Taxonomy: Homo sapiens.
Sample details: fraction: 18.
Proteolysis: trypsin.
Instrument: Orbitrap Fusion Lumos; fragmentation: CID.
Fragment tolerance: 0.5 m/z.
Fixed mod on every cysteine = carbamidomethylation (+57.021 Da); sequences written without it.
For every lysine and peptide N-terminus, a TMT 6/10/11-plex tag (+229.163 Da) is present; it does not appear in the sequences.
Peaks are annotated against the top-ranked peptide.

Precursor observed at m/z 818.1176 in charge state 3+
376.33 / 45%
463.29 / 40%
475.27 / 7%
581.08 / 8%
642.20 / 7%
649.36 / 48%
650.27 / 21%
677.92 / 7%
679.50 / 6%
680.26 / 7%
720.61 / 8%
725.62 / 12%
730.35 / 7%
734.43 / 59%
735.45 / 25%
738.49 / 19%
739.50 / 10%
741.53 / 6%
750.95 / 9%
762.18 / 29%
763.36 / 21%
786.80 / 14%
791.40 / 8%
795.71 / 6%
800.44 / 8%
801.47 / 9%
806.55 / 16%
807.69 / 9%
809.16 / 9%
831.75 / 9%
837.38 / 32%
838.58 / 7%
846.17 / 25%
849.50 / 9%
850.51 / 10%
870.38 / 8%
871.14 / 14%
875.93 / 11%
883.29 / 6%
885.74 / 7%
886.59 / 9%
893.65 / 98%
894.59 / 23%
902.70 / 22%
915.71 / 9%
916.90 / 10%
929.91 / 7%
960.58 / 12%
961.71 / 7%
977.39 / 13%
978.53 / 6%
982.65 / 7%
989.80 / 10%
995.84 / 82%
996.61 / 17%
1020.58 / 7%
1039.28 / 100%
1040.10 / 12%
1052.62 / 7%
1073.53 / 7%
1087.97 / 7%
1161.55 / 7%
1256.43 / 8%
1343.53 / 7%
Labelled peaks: 376.33 [y1], 463.29 [y2], 581.08 [b8++], 649.36 [y3], 650.27 [y3 M+1], 734.43 [b4], 735.45 [b4 M+1], 846.17 [b13++], 849.50 [y5], 893.65 [b14-H2O++], 902.70 [b14++], 960.58 [b6], 961.71 [b6 M+1], 977.39 [y6], 978.53 [y6 M+1], 995.84 [b15++], 1039.28 [b16++], 1073.53 [b7]
Best match: EYLVPELSSEVQSLWSK [near certain]
Elemental formula: C107[13C]8H180N22[15N]2O34 | Calculated monoisotopic mass: 2451.3303 Da | Explained intensity: 56% | Backbone bonds with an ion: 10 of 16 | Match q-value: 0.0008 | Protein: Glutamyl-tRNA(Gln) amidotransferase subunit A, mitochondrial (QRSL1, Q9H0R6) | Residues: 284-300 | Measured neutral mass: 2451.331 Da | Residues the ladder does not order: E1-V4, P5-E6, S9-V11